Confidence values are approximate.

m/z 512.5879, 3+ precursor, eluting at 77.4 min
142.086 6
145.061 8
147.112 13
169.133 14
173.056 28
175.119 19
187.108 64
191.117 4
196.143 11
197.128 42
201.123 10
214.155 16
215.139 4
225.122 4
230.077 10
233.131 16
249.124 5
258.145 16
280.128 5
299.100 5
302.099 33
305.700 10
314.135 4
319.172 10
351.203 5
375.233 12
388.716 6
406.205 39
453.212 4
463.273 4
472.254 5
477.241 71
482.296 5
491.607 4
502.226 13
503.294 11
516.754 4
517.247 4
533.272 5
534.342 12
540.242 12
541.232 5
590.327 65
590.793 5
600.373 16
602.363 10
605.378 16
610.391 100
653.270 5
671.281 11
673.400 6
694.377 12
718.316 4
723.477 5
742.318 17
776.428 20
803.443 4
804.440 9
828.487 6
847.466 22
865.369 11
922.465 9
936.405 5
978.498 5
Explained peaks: {"y1": 175.119, "a2": 214.155, "b2-NH3": 225.122, "y3": 319.172, "y7^2+": 388.716, "y4": 406.205, "b4-H2O": 453.212, "y5": 477.241, "y10^2+": 533.272, "b5-H2O": 540.242, "b5-NH3": 541.232, "y6": 590.327, "b6-H2O": 671.281, "b7-H2O": 742.318, "y7": 776.428, "y8": 847.466, "y9": 978.498}
Sequences that fit: {"QINDSMAK[+58.0055]LASGSR": "75%"}
Precursor neutral mass: 1534.742 Da

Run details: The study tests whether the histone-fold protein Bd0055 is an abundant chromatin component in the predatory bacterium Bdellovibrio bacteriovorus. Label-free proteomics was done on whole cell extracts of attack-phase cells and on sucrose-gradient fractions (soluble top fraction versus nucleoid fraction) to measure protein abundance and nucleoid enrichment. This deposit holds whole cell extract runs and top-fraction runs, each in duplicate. Recorded for this sample: organism: Bdellovibrio bacteriovorus; material: cells; extract: whole cell extract; method: Q Exactive, HCD, 120 min gradient. Proteolysis was carried out with trypsin. Acquired with HCD fragmentation.